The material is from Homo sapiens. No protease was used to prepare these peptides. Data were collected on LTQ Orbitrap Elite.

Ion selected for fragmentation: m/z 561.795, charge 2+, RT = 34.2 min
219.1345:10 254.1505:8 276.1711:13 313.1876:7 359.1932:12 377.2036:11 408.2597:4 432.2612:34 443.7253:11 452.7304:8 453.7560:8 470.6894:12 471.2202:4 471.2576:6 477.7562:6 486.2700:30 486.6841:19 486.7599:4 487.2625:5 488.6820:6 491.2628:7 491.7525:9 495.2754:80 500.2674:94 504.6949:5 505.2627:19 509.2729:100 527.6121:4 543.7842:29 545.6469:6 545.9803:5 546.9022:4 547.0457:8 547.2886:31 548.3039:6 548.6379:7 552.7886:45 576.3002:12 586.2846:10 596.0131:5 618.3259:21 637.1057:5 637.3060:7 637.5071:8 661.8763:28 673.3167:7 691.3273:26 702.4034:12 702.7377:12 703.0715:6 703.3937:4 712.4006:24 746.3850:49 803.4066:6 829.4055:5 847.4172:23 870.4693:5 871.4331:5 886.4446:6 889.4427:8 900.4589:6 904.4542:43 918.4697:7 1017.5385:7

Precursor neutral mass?
Result 1121.575 Da; calc: (m/z − 1.00728) × 2.

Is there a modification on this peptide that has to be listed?
No.

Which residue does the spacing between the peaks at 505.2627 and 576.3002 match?
The distance between the peaks is 71.0375, which fits the residue mass of alanine (A), 71.0371.

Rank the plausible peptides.
FKGVDAQGTLS - 0.99

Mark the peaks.
509.2729 b10++; 500.2674 b10-H2O++; 746.3850 b7; 552.7886 precursor-H2O++; 904.4542 b9; 432.2612 b4; 547.2886 b5; 691.3273 y7; 847.4172 y9; 618.3259 b6; 505.2627 y5; 276.1711 b2; 576.3002 y6; 359.1932 y4-H2O; 443.7253 b9-H2O++; 377.2036 y4; 219.1345 y2; 452.7304 b9++; 1017.5385 b10; 673.3167 y7-H2O; 886.4446 b9-H2O; 803.4066 b8; 829.4055 y9-H2O